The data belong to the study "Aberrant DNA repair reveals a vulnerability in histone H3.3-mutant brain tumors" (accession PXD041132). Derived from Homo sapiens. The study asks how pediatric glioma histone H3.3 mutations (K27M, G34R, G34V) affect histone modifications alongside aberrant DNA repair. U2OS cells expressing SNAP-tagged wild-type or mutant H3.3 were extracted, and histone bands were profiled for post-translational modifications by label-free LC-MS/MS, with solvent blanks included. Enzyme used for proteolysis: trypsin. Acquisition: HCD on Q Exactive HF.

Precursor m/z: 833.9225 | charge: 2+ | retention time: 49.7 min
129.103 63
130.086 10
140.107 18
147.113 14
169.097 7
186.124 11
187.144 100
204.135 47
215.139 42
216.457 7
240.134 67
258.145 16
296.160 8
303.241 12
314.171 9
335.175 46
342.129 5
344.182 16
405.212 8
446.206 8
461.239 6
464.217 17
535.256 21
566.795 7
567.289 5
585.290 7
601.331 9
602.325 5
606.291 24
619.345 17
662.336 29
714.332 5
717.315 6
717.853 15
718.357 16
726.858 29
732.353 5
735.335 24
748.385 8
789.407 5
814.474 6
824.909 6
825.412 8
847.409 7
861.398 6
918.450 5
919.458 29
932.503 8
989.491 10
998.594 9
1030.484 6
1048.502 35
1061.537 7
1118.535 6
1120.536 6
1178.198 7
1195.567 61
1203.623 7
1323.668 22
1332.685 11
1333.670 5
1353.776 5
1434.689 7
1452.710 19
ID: TIEKFEK(prop)EAAEMGK
Confidence in the match: 0.90
Calculated mass: 1665.8284 Da; Error: +1.2 ppm; Share of listed intensity explained: 87%; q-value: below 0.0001; Order not fixed by the main ion series: T1-I2
Labelled peaks: 147.113 is y1+ +K, 204.135 is y2+ +G, 335.175 is y3+ +M, 464.217 is y4+ +E, 535.256 is y5+ +A, 606.291 is y6+ +A, 735.335 is y7+ +E, 919.458 is y8+ +K(prop), 1048.502 is y9+ +E, 1195.567 is y10+ +F, 1323.668 is y11+ +K, 662.336 is y11++, 1452.710 is y12+ +E, 726.858 is y12++, 215.139 is b2+ +TI, 344.182 is b3+ +E, 619.345 is b5+ +KF, 748.385 is b6+ +E, 932.503 is b7+ +K(prop), 1061.537 is b8+ +E, 566.795 is b9++ +A, 1203.623 is b10+ +A, 602.325 is b10++, 1332.685 is b11+ +E, 732.353 is b12++ +M, 129.103 is y1-H2O+, 130.086 is y1-NH3+, 186.124 is y2-H2O+, 446.206 is y4-H2O+, 717.315 is y7-H2O+, 1030.484 is y9-H2O+, 1434.689 is y12-H2O+, 717.853 is y12-H2O++, 601.331 is b5-H2O+, 187.144 is a2+, 824.909 is precursor-H2O++, 825.412 is precursor-NH3++, 240.134 is internal-EK-H2O, 258.145 is internal-EK, 296.160 is internal-EK(prop)-H2O, 314.171 is internal-EK(prop), 405.212 is internal-EKF, 461.239 is internal-FEK(prop), 718.357 is y12-H2O++ isotope